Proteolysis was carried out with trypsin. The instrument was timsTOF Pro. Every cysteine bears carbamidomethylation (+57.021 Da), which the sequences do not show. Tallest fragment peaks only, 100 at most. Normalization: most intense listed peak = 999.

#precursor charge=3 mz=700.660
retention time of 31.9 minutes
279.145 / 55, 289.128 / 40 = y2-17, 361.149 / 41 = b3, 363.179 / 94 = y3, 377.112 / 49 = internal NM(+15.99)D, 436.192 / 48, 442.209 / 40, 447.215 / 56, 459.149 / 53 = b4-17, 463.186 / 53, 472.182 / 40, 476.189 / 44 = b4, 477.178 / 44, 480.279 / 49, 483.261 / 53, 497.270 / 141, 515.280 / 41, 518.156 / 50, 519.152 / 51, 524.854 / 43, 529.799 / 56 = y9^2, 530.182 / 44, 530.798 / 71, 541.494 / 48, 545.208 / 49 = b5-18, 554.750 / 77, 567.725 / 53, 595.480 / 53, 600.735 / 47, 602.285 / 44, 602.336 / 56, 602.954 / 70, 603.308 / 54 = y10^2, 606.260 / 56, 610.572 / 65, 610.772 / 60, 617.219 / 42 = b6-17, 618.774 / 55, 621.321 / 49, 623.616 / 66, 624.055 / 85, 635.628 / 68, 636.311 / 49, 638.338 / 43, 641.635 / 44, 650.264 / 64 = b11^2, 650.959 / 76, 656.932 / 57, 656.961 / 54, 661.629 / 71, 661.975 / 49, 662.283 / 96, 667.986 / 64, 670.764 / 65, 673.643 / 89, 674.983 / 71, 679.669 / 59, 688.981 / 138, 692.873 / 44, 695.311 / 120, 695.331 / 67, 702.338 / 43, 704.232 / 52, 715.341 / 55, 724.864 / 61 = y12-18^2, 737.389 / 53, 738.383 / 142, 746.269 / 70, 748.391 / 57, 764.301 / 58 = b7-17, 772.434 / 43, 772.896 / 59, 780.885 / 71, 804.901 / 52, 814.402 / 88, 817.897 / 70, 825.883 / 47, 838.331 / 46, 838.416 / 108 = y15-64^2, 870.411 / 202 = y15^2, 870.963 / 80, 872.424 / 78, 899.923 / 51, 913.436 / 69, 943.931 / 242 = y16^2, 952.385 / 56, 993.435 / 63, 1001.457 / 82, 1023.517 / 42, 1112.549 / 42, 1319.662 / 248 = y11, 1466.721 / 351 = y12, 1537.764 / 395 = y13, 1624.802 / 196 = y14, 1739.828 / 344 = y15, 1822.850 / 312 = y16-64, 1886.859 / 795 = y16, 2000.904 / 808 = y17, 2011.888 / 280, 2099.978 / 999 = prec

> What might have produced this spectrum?
#1 VNM(+15.99)DSAFNM(+15.99)TRPVIEGMR - 0.90
#2 VNM(+15.99)DSAFNMTRPVIEGM(+15.99)R - 0.05
Too few site-determining ions to place the modification firmly.

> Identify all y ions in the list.
y3, y9, y10, y11, y12, y13, y14, y15, y16 and y17.

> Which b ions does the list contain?
b3, b4 and b11.

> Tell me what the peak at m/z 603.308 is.
m/z 603.308 represents y10^2, namely the last 10 residues (MTRPVIEGMR), charge 2+.

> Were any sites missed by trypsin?
Missed cleavages: none.